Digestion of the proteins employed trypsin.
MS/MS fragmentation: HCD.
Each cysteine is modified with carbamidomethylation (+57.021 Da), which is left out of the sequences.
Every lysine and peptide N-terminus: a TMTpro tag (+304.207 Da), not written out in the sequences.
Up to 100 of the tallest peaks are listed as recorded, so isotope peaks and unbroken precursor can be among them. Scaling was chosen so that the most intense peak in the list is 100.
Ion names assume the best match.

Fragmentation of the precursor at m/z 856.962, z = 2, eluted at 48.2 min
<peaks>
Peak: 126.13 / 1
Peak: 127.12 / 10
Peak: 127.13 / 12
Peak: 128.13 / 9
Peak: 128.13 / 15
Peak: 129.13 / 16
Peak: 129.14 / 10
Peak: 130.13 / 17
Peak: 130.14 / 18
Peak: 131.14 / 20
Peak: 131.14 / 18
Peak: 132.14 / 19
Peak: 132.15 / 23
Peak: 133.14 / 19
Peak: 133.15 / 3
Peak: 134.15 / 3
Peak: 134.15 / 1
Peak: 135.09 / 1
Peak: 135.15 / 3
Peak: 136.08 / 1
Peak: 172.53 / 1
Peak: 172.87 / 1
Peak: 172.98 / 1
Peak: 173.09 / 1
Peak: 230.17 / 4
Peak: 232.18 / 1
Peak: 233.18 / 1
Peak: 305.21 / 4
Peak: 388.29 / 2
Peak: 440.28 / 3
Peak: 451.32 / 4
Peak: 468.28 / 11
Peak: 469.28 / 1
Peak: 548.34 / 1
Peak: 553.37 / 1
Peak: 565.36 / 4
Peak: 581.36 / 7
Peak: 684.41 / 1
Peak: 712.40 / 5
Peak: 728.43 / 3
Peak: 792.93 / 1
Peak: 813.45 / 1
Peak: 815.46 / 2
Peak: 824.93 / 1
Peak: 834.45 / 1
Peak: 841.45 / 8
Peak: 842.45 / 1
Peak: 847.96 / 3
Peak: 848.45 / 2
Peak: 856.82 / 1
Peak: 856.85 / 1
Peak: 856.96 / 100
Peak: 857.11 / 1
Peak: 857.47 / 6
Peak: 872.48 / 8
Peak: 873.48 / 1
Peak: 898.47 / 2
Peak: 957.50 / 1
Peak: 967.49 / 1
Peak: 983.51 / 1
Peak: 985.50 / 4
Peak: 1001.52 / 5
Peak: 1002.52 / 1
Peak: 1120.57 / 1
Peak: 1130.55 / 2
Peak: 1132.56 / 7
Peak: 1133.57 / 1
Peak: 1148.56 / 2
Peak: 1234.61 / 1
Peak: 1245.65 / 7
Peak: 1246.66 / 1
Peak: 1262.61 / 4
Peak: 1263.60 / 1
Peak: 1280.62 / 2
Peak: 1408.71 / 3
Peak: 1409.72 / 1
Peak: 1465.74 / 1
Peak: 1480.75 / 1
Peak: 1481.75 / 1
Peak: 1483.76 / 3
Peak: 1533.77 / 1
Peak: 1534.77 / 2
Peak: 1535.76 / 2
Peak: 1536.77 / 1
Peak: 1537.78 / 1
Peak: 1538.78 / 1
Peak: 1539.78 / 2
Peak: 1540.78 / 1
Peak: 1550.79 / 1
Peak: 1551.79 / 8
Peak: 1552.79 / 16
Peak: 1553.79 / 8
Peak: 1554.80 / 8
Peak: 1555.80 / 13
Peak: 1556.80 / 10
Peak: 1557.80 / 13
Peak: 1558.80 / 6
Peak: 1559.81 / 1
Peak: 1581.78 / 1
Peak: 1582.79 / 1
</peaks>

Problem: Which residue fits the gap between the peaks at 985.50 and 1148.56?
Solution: The residue mass of tyrosine (Y) is 163.06, which matches the gap of 163.06.

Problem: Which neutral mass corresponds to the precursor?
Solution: 1711.909 Da, from (m/z − 1.00728) × 2.

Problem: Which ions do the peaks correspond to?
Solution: 856.96 = precursor^2+, 132.15 = reporter, 131.14 = reporter, 133.14 = reporter, 132.14 = reporter, 131.14 = reporter, 130.14 = reporter, 130.13 = reporter, 129.13 = reporter, 128.13 = reporter, 127.13 = reporter, 468.28 = b1, 127.12 = reporter, 129.14 = reporter, 128.13 = reporter, 872.48 = y5, 841.45 = b4, 581.36 = b2, 1245.65 = y8, 1132.56 = y7, 857.47 = precursor^2+ isotope, 712.40 = b3, 1001.52 = y6, 451.32 = y1, 565.36 = y2, 305.21 = intact tag, 985.50 = b6, 1262.61 = b8, 440.28 = a1, 728.43 = y3, 134.15 = reporter, 135.15 = reporter, 133.15 = reporter, 847.96 = precursor-18^2+, 815.46 = y4, 1148.56 = b7, 898.47 = b5, 1130.55 = b7-18, 134.15 = reporter, 813.45 = a4, 553.37 = a2, 1120.57 = a7, 983.51 = y6-18, 957.50 = a6, 967.49 = b6-18, 684.41 = a3, 1133.57 = y7 isotope, 126.13 = reporter, 136.08 = Y immonium, 873.48 = y5 isotope, 1234.61 = a8, 1246.66 = y8 isotope, 469.28 = b1 isotope, 548.34 = y2-17, 842.45 = b4 isotope, 1002.52 = y6 isotope

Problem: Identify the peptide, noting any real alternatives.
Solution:
#1 YLMEGSYNK 0.99